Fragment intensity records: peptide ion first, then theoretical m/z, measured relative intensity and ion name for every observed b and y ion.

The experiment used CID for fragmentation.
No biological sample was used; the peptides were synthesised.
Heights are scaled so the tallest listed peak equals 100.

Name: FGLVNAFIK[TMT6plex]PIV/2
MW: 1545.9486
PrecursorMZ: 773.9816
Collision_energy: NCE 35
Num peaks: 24
318.181 7 b3
328.223 27 y3
417.250 5 b4
473.320 4 y6++
508.839 1 y7++
531.293 9 b5
565.860 3 y8++
602.330 24 b6
610.374 72 b9++
615.395 7 y9++
658.900 16 b10++
671.937 4 y10++
685.481 86 y4
700.447 6 y11++
715.442 99 b11++
749.398 16 b7
798.565 49 y5
862.482 22 b8
945.633 60 y6
1016.671 21 y7
1130.714 34 y8
1219.740 100 b9
1229.782 2 y9
1316.793 1 b10

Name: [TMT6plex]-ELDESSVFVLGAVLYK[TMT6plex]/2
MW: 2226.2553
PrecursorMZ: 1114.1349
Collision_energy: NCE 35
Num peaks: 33
359.213 13 b1
376.276 28 y1
472.297 10 b2
539.339 45 y2
546.355 1 y8++
587.324 80 b3
652.423 54 y3
716.366 32 b4
751.492 33 y4
803.398 23 b5
822.529 21 y5
878.490 5 y14++
879.550 100 y6
890.430 44 b6
935.032 2 y15++
989.499 62 b7
992.634 88 y7
1091.703 43 y8
1136.567 79 b8
1235.636 84 b9
1238.771 74 y9
1337.839 16 y10
1348.720 63 b10
1405.741 20 b11
1424.871 17 y11
1476.778 29 b12
1511.903 22 y12
1575.847 28 b13
1640.946 38 y13
1688.931 15 b14
1755.973 11 y14
1851.994 9 b15
1869.057 8 y15

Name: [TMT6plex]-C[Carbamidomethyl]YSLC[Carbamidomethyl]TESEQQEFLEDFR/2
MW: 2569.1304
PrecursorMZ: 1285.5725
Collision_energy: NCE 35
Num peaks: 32
390.201 16 b1
437.214 9 y3
553.264 27 b2
566.257 9 y4
640.296 49 b3
679.341 16 y5
714.326 1 y11++
753.380 44 b4
826.409 50 y6
829.371 2 y13++
909.386 2 y14++
913.411 46 b5
955.452 46 y7
965.928 3 y15++
1009.444 2 y16++
1014.459 29 b6
1083.510 26 y8
1090.976 1 y17++
1143.501 100 b7
1211.569 44 y9
1230.533 43 b8
1340.612 18 y10
1359.576 54 b9
1427.644 87 y11
1487.634 32 b10
1556.686 28 y12
1615.693 25 b11
1657.734 39 y13
1744.736 48 b12
1817.765 44 y14
1891.804 25 b13
1930.849 19 y15

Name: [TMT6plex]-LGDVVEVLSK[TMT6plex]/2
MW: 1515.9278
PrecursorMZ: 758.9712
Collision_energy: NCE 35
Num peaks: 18
343.254 7 b1
376.276 10 y1
400.276 4 b2
463.308 24 y2
515.303 100 b3
576.392 24 y3
614.371 22 b4
675.460 24 y4
713.440 20 b5
804.503 26 y5
842.482 32 b6
903.571 28 y6
941.551 25 b7
1002.640 86 y7
1054.635 20 b8
1117.667 5 y8
1141.667 9 b9
1174.688 21 y9

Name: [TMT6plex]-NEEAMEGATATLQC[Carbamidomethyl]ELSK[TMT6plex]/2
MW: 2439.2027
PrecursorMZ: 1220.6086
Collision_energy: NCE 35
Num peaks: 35
344.213 4 b1
376.276 11 y1
463.308 20 y2
473.256 26 b2
576.392 20 y3
602.298 52 b3
673.335 57 b4
690.374 1 y10++
705.434 13 y4
804.376 62 b5
865.465 42 y5
919.963 1 y15++
933.419 100 b6
990.440 47 b7
993.524 40 y6
1049.006 3 y17++
1061.477 68 b8
1106.608 47 y7
1162.525 44 b9
1207.655 36 y8
1233.562 15 b10
1278.693 47 y9
1334.610 23 b11
1379.740 65 y10
1447.694 9 b12
1450.777 23 y11
1507.799 97 y12
1575.752 19 b13
1636.841 38 y13
1735.783 5 b14
1767.882 21 y14
1838.919 23 y15
1864.825 12 b15
1967.962 11 y16
1977.910 15 b16

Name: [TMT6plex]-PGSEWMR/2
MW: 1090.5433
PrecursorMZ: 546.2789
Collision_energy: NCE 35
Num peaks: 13
175.119 30 y1
306.159 4 y2
327.223 1 b1
354.660 2 y5++
384.244 8 b2
471.276 15 b3
492.239 81 y3
600.319 100 b4
621.281 6 y4
708.313 7 y5
765.335 12 y6
786.398 81 b5
917.439 62 b6

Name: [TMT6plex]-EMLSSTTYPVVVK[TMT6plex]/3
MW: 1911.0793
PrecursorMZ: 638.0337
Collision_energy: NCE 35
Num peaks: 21
287.710 2 y3++
359.213 3 b1
376.276 51 y1
385.771 85 y5++
467.302 18 y6++
475.344 65 y2
490.253 6 b2
517.826 3 y7++
574.413 40 y3
603.337 18 b3
611.866 22 y9++
655.382 2 y10++
673.481 8 y4
690.369 2 b4
711.924 3 y11++
770.534 100 y5
777.401 2 b5
878.449 8 b6
933.597 3 y6
979.497 11 b7
1142.560 42 b8

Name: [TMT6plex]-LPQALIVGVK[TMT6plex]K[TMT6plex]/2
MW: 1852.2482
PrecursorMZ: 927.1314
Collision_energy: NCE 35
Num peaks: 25
343.254 19 b1
376.276 6 y1
494.850 2 y5++
551.392 1 y6++
568.366 5 b3
607.934 1 y7++
639.403 9 b4
643.452 2 y8++
733.534 32 y2
739.497 8 b10++
752.487 17 b5
756.008 100 y10++
832.602 6 y3
865.571 22 b6
889.624 35 y4
964.639 17 b7
988.692 25 y5
1021.661 5 b8
1101.776 16 y6
1120.729 5 b9
1214.860 10 y7
1285.897 6 y8
1413.956 2 y9
1477.987 5 b10
1511.009 64 y10

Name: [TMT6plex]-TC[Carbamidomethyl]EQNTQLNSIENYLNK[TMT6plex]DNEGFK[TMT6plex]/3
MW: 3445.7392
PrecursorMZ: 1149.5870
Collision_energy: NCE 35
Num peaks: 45
376.276 24 y1
491.249 10 b2
523.344 10 y2
580.366 62 y3
620.291 29 b3
648.372 19 y7++
705.393 10 y8++
709.408 14 y4
748.350 14 b4
761.935 19 y9++
823.451 100 y5
843.467 14 y10++
862.393 29 b5
900.488 33 y11++
938.478 24 y6
963.440 19 b6
965.010 33 y12++
1021.552 29 y13++
1065.068 29 y14++
1091.499 62 b7
1122.089 86 y15++
1178.631 19 y16++
1204.583 38 b8
1242.660 19 y17++
1255.141 38 b17++
1293.184 14 y18++
1295.736 19 y7
1312.655 81 b18++
1318.626 38 b9
1350.206 24 y19++
1369.676 33 b19++
1405.658 29 b10
1409.779 29 y8
1414.235 19 y20++
1434.198 100 b20++
1462.708 19 b21++
1478.756 14 y21++
1518.742 24 b11
1522.863 14 y9
1536.243 62 b22++
1558.772 29 y22++
1647.785 43 b12
1685.926 10 y10
1761.828 14 b13
1929.012 10 y12

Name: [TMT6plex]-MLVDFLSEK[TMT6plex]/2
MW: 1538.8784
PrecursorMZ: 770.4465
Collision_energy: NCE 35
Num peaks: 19
361.211 21 b1
376.276 47 y1
426.755 1 y5++
474.295 37 b2
505.318 21 y2
533.803 1 y7++
573.363 29 b3
590.345 3 y8++
592.350 33 y3
688.390 100 b4
705.434 31 y4
835.459 23 b5
852.503 84 y5
948.543 22 b6
967.530 46 y6
1035.575 11 b7
1066.598 28 y7
1164.617 16 b8
1179.682 25 y8

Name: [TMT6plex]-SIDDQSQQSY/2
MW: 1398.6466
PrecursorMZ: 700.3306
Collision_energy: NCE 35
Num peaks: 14
269.113 29 y2
397.172 33 y3
430.286 14 b2
525.230 10 y4
545.313 14 b3
612.262 24 y5
660.340 10 b4
740.321 5 y6
788.399 52 b5
855.348 10 y7
875.431 29 b6
970.375 10 y8
1003.489 100 b7
1131.548 76 b8

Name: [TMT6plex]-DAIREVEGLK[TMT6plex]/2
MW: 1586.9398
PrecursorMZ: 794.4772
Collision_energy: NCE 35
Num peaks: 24
345.197 11 b1
376.276 24 y1
416.234 2 b2
489.360 5 y2
521.790 2 b7++
529.318 4 b3
530.322 3 y7++
546.381 23 y3
550.301 3 b8++
586.864 2 y8++
606.843 4 b9++
622.382 100 y9++
675.424 7 y4
685.419 6 b4
774.492 16 y5
814.462 4 b5
903.535 6 y6
913.530 2 b6
1042.573 21 b7
1059.636 3 y7
1099.594 4 b8
1172.720 1 y8
1212.679 9 b9
1243.757 6 y9

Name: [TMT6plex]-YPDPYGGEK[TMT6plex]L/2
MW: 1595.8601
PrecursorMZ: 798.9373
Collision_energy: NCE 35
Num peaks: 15
393.234 19 b1
489.360 6 y2
490.286 2 b2
496.784 3 y7++
602.824 3 y9++
605.313 94 b3
675.424 2 y4
732.445 6 y5
733.390 8 b9++
865.429 1 b5
895.509 1 y6
992.561 100 y7
1107.588 1 y8
1108.515 4 b8
1204.641 27 y9